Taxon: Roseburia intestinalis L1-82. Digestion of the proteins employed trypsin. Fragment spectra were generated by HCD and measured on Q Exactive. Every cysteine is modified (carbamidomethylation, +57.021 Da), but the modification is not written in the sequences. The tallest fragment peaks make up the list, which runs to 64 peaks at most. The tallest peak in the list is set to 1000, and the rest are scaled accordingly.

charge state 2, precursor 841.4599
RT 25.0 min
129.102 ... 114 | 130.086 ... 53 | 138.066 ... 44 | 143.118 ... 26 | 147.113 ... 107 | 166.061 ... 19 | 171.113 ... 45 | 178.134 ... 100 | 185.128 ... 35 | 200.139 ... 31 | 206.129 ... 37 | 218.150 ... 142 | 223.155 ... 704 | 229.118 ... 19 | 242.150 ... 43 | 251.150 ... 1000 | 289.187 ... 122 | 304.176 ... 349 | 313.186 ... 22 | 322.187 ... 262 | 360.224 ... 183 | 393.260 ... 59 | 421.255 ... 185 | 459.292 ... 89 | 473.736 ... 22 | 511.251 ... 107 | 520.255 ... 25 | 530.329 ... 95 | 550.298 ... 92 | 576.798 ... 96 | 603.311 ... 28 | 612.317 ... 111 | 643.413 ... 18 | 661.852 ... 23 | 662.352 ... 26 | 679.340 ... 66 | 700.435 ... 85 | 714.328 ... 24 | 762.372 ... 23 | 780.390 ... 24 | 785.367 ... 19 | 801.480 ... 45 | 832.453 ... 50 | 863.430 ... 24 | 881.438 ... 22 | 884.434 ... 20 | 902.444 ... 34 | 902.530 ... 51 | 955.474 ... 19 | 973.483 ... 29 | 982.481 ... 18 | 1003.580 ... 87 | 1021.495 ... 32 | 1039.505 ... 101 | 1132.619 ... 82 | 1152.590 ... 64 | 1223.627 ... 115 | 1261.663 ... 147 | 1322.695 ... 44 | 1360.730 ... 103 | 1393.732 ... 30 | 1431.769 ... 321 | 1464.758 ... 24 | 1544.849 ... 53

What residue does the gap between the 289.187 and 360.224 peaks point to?
The difference is 71.037, which corresponds to alanine (A), residue mass 71.037.

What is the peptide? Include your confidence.
HLAVEETTTGLAVAAAK - 0.99

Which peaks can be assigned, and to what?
{"y1": 147.113, "y2": 218.150, "y3": 289.187, "y4": 360.224, "y5": 459.292, "y6": 530.329, "y7": 643.413, "y8": 700.435, "y9": 801.480, "y10": 902.530, "y11": 1003.580, "y12": 1132.619, "y13": 1261.663, "y14": 1360.730, "y15": 1431.769, "y16": 1544.849, "b2": 251.150, "b3": 322.187, "b4": 421.255, "b5": 550.298, "b6": 679.340, "b7": 780.390, "b8": 881.438, "b9": 982.481, "b10": 1039.505, "b10++": 520.255, "b11": 1152.590, "b11++": 576.798, "b12": 1223.627, "b12++": 612.317, "b13": 1322.695, "b13++": 661.852, "b14": 1393.732, "b15": 1464.758, "y1-H2O": 129.102, "y1-NH3": 130.086, "y2-H2O": 200.139, "b3-H2O": 304.176, "b7-H2O": 762.372, "b8-H2O": 863.430, "b10-H2O": 1021.495, "b10-H2O++": 511.251, "b12-H2O++": 603.311, "a2": 223.155, "a4": 393.260, "p-H2O++": 832.453, "internal-AV-CO": 143.118, "internal-AV": 171.113, "internal-LA": 185.128, "internal-VE": 229.118, "internal-GLA": 242.150, "internal-AVAA": 313.186, "b13++ 13C": 662.352}